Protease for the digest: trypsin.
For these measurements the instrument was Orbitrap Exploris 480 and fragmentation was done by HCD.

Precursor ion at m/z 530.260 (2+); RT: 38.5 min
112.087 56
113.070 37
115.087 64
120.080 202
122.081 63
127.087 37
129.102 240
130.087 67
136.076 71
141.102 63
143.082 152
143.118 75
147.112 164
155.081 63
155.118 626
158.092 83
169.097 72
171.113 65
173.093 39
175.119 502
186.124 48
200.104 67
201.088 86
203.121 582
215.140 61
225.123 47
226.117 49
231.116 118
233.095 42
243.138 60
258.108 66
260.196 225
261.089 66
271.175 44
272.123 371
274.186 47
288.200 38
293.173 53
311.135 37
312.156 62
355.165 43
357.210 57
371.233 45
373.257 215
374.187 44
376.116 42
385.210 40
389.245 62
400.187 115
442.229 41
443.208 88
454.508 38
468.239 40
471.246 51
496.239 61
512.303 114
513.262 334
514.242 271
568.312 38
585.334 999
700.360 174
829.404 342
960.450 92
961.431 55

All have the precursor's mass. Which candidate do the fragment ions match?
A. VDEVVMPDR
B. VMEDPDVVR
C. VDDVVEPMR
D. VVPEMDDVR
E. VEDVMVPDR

(B)
How many b and y ions does each candidate match? 3 for A, 9 for B, 2 for C, 3 for D and 3 for E.

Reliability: secure
Fragment assignments: 112.087 (R-NH3 immonium), 158.092 (y1-NH3), 175.119 (y1), 203.121 (a2), 231.116 (b2), 274.186 (y2), 293.173 (y5 2+), 312.156 (int. PDV), 373.257 (y3), 376.116 (int. MED), 568.312 (y5-NH3), 585.334 (y5), 700.360 (y6), 829.404 (y7), 960.450 (y8)